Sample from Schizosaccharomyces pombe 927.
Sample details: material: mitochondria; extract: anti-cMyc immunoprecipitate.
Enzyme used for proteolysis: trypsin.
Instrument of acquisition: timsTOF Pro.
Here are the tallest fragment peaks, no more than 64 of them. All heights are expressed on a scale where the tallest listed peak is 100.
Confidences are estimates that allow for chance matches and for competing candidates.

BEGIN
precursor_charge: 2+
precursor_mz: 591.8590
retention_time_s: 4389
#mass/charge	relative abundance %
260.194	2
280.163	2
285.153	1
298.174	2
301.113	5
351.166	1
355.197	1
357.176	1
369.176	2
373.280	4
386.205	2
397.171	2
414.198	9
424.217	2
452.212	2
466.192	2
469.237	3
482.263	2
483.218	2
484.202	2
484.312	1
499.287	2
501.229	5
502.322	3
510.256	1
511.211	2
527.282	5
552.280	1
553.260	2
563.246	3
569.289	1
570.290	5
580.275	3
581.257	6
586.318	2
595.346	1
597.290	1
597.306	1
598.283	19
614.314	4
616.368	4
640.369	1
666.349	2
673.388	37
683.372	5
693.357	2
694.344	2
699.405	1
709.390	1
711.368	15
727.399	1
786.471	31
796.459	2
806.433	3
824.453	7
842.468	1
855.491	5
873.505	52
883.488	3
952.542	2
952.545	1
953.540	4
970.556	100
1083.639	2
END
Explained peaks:
260.194 y2+
298.174 int LPS
301.113 int GNE
355.197 int PSIG
357.176 int NEI
373.280 y3+
414.198 int IGNE
469.237 int PSIGN
484.312 y4-H2O+
502.322 y4+
598.283 int PSIGNE
616.368 y5+
673.388 y6+
786.471 y7+
855.491 y8-H2O+
873.505 y8+
952.545 y9-H2O+
970.556 y9+
1083.639 y10+
Putative peptide: VLPSIGNEILK
Probability: 0.99
Modified residues: none
Molecular formula: C54H95N13O16
Monoisotopic mass: 1181.7020 Da
Mass error: +1.2 ppm
Explained intensity: 70%
Source protein: Prohibitin-1 (phb1, Q9P7H3)
Position in protein: 117-127
Species: Schizosaccharomyces pombe
Neutral mass: 1181.703 Da
Residues whose order the peaks leave open: L10-K11